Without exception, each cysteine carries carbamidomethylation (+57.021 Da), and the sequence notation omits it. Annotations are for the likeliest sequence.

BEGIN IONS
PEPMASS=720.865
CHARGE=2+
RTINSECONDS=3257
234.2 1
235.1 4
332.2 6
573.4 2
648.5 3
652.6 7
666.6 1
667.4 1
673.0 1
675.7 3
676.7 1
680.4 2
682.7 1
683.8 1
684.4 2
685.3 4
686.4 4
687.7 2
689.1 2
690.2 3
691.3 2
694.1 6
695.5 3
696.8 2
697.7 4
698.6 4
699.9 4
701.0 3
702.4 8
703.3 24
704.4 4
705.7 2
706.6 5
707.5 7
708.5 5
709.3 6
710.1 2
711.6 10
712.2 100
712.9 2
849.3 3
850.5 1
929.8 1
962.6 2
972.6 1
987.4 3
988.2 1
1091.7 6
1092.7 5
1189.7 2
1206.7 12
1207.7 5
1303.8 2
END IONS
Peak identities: b2 (235.1), b3-H2O (332.2), y11^2 (652.6), precursor-H2O^2 (712.2), y7 (849.3), y9 (1091.7), y9 M+1 (1092.7), y10-NH3 (1189.7), y10 (1206.7), y10 M+1 (1207.7)
ID: HPDELYINGVQR
Assignment confidence: 99%
Modified residues: none
Elemental formula: C63H97N19O20
Monoisotopic mass: 1439.7157 Da
Share of listed intensity explained: 50%
Backbone bonds with an ion: 4 of 11
Protein match: Protein AFG1 (AFG1, P32317)
Species: Saccharomyces cerevisiae
Observed mass: 1439.715 Da

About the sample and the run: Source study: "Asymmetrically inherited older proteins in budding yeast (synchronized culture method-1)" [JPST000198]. The specimen is from Saccharomyces cerevisiae. Conditions of this sample: material: mother cells; treatment: alpha-factor synchronization; time: one cell cycle after G1 release; fraction: fraction 7. The digestion used trypsin. The experiment used LTQ Orbitrap as its mass spectrometer. MS2 resolution: low (0.5 m/z tolerance).